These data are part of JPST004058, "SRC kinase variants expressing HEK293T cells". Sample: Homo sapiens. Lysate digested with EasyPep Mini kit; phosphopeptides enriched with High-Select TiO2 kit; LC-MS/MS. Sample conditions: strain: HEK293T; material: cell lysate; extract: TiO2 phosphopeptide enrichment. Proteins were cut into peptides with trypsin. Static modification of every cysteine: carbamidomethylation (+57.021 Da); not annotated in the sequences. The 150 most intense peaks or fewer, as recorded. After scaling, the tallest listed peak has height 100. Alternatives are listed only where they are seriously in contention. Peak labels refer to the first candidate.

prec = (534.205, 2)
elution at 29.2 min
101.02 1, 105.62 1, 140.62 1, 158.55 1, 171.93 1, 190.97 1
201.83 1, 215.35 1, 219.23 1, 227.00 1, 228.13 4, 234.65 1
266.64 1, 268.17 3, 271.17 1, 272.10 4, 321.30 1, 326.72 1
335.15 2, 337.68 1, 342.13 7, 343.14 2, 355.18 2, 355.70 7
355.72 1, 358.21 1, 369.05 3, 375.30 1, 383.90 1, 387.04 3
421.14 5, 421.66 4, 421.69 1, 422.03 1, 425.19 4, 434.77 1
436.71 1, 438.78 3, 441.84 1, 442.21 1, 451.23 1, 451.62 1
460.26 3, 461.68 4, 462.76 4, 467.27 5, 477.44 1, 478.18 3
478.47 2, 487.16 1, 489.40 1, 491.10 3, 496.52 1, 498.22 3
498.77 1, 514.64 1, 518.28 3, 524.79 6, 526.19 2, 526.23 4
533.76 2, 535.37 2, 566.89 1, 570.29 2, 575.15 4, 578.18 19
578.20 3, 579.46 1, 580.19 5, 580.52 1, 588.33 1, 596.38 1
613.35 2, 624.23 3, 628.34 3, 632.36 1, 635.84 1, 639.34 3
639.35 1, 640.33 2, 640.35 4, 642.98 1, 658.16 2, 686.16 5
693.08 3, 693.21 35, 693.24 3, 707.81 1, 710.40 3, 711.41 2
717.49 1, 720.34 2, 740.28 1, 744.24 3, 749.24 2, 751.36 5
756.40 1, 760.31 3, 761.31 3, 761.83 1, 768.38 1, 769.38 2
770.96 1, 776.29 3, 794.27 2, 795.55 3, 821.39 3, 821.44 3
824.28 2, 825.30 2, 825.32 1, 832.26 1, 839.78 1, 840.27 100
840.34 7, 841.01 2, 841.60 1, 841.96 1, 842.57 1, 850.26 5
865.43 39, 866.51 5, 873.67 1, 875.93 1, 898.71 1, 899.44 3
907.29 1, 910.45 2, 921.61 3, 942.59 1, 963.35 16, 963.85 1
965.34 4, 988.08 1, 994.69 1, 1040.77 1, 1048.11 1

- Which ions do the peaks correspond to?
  {"335.15": "y2 +CR", "578.18": "y3 +Y[Phospho]", "693.21": "y4 +D", "840.27": "y5 +F", "228.13": "b2 +NI"}

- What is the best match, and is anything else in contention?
  NIFDY[Phospho]CR
ID confidence: good, 95%

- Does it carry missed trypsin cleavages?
  Zero missed sites.

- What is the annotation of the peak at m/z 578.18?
  m/z: 578.18 | Ion: y3 | Description: the last 3 residues (YCR), charge 1+

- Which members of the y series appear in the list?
  y2, y3, y4 and y5.

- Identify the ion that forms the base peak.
  At m/z 840.27 the ion is y5, which denotes the last 5 residues (FDYCR), charge 1+.